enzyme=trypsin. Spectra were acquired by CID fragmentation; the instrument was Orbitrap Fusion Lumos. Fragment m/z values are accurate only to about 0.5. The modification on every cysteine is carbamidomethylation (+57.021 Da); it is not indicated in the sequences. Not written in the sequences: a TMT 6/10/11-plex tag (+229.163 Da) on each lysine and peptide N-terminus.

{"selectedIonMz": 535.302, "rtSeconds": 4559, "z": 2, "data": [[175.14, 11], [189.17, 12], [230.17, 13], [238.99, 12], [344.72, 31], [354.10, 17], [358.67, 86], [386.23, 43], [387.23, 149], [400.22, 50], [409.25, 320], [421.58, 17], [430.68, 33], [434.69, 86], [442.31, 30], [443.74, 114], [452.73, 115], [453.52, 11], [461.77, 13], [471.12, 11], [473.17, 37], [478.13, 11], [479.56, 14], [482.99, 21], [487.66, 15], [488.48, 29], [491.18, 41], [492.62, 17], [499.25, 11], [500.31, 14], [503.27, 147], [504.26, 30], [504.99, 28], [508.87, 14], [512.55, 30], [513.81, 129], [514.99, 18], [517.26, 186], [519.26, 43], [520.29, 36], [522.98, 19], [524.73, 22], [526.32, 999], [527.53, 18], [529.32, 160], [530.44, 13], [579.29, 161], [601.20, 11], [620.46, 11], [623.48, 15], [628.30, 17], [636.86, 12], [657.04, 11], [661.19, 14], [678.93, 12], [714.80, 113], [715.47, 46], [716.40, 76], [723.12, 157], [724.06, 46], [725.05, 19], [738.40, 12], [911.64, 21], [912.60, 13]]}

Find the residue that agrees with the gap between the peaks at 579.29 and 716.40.
The match is histidine (H): gap 137.11, residue mass 137.06.

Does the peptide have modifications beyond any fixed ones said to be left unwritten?
Modifications to report: none.

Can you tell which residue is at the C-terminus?
F (phenylalanine).

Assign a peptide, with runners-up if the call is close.
  IVHHTSF (90%)

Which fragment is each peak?
358.67: b4++, 409.25: b5++, 442.31: b2+, 452.73: b6++, 473.17: y4-H2O+, 491.18: y4+, 526.32: precursor-H2O++, 579.29: b3+, 716.40: b4+

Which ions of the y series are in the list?
y4.

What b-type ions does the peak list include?
b2, b3, b4, b5 and b6.